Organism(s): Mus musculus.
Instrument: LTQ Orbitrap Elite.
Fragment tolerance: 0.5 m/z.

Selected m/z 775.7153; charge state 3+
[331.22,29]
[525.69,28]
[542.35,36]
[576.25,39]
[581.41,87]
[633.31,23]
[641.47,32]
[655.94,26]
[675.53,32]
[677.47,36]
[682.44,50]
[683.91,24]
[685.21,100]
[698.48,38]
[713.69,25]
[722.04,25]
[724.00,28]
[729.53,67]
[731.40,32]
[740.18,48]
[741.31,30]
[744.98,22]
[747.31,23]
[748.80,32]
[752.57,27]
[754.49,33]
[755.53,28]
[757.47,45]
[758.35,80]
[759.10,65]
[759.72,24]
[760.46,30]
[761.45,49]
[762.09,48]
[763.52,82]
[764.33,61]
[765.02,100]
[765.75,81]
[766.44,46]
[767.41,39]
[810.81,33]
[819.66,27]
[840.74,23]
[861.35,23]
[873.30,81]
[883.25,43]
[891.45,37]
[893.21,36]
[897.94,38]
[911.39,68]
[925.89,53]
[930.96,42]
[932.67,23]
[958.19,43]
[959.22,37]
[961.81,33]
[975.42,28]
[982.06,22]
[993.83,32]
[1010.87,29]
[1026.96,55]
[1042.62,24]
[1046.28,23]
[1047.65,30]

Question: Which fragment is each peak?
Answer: b12^2 758.35, y17^2 1026.96, y6 682.44, y16^2 958.19, y10^2 576.25, y12^2 698.48, b4 542.35, y3 331.22

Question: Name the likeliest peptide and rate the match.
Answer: C(cam)LHMFLQDEIIDKSYTPSK - confident, 99%

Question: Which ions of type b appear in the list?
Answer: b4 and b12.

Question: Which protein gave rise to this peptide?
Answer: Sorting nexin-3 (Snx3, O70492), residues 140 to 158.